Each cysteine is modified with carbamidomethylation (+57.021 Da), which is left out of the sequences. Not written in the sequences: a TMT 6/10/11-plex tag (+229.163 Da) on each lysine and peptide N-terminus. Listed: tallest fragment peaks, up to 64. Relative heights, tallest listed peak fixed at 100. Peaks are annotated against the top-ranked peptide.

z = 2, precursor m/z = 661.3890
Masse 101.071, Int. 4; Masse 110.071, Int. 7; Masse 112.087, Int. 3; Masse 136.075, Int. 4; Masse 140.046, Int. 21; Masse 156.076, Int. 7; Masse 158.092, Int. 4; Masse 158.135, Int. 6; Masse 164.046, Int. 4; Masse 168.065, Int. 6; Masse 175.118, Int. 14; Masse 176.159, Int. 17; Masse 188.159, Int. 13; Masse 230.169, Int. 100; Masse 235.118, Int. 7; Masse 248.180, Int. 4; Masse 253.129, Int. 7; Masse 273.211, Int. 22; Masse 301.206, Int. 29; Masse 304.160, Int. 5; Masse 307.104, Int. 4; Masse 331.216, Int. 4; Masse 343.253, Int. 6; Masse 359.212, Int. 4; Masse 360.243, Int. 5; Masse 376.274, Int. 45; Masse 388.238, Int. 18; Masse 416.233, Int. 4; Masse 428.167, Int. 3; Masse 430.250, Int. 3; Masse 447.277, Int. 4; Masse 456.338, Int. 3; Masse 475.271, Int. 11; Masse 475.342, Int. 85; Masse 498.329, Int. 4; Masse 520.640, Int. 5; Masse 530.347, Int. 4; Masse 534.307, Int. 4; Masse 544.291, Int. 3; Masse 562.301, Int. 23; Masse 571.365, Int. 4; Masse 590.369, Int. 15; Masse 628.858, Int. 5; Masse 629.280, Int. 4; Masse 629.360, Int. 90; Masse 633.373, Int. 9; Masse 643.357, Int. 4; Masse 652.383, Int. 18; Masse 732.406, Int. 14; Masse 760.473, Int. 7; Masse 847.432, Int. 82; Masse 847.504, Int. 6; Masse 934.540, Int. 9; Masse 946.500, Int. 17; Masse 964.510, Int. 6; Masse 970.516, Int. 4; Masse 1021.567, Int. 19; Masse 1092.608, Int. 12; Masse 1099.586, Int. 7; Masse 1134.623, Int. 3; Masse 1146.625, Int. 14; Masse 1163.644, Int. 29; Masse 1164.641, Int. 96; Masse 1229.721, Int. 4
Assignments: intact tag (230.169) | y2 (475.342) | b7 (847.432) | y1 (376.274) | b1 (301.206) | b4 (562.301) | a1 (273.211) | y8 (1021.567) | b2 (388.238) | prec-H2O(2+) (652.383) | b8 (946.500) | y3 (590.369) | b6 (732.406) | b3 (475.271) | y7 (934.540) | y5 (760.473) | y6 (847.504) | a2 (360.243) | a3 (447.277) | a4 (534.307) | b5-H2O (643.357) | b4-H2O (544.291)
First choice: ASSSVADVK
Posterior probability: 0.99
Elemental formula: C51[13C]8H102N12[15N]2O19; Matched intensity: 54%; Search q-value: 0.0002; Source protein: Calx-beta domain-containing protein (NEMVEDRAFT_v1g239709, A7RP49); Residues: 382-390; Taxon: Nematostella vectensis

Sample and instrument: Source species: Nematostella vectensis. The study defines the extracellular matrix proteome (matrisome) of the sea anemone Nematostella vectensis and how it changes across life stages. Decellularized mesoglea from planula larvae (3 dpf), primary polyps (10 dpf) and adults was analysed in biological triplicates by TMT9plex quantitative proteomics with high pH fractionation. The sample: material: decellularized mesoglea (extracellular matrix). Digestion was done with trypsin. Mass spectrometer used: Q Exactive.